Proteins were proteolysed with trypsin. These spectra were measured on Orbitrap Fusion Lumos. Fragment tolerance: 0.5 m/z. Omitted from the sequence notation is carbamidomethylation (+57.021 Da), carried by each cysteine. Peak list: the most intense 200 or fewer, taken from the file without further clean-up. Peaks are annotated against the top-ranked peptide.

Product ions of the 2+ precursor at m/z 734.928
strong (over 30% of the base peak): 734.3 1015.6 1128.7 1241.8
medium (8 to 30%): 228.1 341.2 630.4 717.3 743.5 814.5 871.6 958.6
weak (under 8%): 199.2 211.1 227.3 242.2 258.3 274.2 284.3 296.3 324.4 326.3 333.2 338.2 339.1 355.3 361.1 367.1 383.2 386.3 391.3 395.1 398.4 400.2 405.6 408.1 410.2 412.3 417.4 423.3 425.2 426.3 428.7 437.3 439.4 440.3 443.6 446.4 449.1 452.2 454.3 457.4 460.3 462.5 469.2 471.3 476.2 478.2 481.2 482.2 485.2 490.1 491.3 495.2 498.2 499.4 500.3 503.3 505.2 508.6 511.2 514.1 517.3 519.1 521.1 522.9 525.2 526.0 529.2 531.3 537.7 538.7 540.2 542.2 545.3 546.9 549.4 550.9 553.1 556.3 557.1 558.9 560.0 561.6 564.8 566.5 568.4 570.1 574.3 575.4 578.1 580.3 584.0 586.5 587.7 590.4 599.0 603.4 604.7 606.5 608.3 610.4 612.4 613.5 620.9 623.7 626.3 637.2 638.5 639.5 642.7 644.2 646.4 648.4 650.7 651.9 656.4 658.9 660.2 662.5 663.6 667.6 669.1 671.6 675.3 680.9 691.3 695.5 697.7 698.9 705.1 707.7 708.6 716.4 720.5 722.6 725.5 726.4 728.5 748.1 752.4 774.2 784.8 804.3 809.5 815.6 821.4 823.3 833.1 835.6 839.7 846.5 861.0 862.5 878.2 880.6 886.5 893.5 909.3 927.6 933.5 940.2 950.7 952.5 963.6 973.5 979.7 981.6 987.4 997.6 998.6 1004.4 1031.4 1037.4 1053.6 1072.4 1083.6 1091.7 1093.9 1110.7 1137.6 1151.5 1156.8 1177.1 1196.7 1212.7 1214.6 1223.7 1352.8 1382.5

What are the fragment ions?
211.1 b2-NH3, 228.1 b2, 274.2 y2, 341.2 b3, 426.3 a4, 454.3 b4, 517.3 y4, 630.4 y5, 725.5 y6-H2O, 743.5 y6, 814.5 y7, 815.6 y7 M+1, 871.6 y8, 958.6 y9, 997.6 y10-H2O, 998.6 y10-H2O M+1, 1015.6 y10, 1110.7 y11-H2O, 1128.7 y11, 1223.7 y12-H2O, 1241.8 y12, 1352.8 y13-NH3

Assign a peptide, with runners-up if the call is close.
- VQLLGSGAILNEVR, probability 0.99

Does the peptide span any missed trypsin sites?
None present.

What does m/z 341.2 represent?
m/z 341.2 = b3; the first 3 residues (VQL), charge 1+.

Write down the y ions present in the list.
y2, y4, y5, y6, y7, y8, y9, y10, y11 and y12.